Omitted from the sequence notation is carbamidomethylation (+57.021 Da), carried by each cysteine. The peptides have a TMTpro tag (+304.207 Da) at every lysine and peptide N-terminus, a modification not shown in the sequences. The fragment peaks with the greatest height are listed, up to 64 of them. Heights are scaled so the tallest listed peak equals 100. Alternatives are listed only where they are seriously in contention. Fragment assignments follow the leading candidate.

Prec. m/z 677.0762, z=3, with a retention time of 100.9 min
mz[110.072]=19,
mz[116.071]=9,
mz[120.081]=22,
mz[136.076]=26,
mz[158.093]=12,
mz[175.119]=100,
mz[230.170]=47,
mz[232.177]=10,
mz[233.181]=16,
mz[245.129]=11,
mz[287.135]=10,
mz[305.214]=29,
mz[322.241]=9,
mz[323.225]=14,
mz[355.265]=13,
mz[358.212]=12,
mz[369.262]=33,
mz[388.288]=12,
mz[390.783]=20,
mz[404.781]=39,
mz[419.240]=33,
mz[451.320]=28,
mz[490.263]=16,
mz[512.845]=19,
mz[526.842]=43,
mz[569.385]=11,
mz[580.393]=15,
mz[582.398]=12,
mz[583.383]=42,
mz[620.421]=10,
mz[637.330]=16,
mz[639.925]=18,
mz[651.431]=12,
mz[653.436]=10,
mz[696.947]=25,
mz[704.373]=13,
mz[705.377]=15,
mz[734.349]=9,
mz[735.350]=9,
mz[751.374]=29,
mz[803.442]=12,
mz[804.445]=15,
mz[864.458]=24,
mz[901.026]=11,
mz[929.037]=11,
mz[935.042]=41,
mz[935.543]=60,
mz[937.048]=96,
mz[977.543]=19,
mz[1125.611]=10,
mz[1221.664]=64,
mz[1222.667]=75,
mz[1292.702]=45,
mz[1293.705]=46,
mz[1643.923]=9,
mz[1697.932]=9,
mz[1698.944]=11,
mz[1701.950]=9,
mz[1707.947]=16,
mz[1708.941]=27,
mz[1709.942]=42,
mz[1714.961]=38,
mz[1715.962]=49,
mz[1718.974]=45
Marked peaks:
Imm-F: 120.081
y1-NH3: 158.093
y1: 175.119
y2-NH3: 287.135
whole tag: 305.214
internal-PFL: 358.212
b1++: 369.262
b2++: 404.781
y4: 490.263
b4++: 526.842
b5++: 583.383
y5: 637.330
b6++: 639.925
b7++: 696.947
y6-NH3: 734.349
y6: 751.374
y7: 864.458
y8: 977.543
y10: 1221.664
y10 13C: 1222.667
y11: 1292.702
y11 13C: 1293.705
Shortlist:
* KAPFLLNFSVER 99%
Calculated monoisotopic mass: 2028.2017 Da
Precursor mass error: +2.5 ppm
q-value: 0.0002
Protein match: Transcription termination factor 3, mitochondrial (MTERF3, Q96E29)
Species: Homo sapiens
Order not shown by the fragments: P3-F4, S9-E11

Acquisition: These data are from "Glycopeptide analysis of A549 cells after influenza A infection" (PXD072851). Host proteins cross-linked to influenza A haemagglutinin were knocked down by siRNA in A549 cells, and the effect on the host proteome and on haemagglutinin glycosylation after infection was measured. Full proteome and glycopeptide-enriched samples were TMT-labelled, pooled and pre-fractionated before LC-MS/MS; these runs are full-proteome fractions of one TMT set. Peptides were produced with trypsin as the protease. Fragmentation type: HCD.